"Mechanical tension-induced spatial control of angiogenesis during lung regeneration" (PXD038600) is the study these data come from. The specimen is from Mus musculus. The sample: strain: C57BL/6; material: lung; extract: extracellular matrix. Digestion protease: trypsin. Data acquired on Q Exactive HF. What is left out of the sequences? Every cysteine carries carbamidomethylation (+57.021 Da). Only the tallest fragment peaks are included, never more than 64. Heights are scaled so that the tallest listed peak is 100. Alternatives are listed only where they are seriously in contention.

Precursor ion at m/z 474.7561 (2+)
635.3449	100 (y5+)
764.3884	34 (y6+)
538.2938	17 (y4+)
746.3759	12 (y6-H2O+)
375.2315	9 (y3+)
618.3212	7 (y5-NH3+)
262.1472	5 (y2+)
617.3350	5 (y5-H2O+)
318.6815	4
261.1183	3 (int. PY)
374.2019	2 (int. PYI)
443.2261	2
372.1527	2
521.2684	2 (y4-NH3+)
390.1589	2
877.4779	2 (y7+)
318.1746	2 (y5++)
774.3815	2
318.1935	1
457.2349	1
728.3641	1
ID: ALEPYISR (very strong, 99%)
Chemical formula: C43H69N11O13
Share of listed intensity explained: 93%
From protein: Collagen alpha-3(IV) chain (Col4a3, Q9QZS0)
Protein positions: 1539-1546
Taxon: Mus musculus
Observed mass: 947.498 Da